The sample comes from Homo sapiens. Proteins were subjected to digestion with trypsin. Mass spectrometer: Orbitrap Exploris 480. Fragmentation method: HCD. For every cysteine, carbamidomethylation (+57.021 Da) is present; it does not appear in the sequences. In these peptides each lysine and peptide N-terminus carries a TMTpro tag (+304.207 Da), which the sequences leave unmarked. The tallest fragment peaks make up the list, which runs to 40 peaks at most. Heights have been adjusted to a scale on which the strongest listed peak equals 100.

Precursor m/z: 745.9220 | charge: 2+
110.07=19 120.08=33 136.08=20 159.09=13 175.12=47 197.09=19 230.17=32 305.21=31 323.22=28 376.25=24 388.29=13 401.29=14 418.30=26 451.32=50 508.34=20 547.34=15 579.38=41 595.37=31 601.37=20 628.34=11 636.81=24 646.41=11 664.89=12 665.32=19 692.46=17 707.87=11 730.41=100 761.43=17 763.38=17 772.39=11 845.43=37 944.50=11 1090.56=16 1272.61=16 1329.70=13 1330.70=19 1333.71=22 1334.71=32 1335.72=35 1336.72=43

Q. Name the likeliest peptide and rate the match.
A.
1) LEVN[Deamidated]EAELLR [99%]

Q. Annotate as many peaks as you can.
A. y1 175.12 | intact tag 305.21 | y3 401.29 | b1 418.30 | b2 547.34 | y5 601.37 | b3 646.41 | y6 730.41 | b4 761.43 | y7 845.43 | y8 944.50 | b7 1090.56

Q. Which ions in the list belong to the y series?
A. y1, y3, y5, y6, y7 and y8.

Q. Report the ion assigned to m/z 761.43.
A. The annotation at m/z 761.43 is b4, which stands for the first 4 residues (LEVN), charge 1+.

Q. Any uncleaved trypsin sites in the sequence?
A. Missed cleavages: none.

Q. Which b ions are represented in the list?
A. b1, b2, b3, b4 and b7.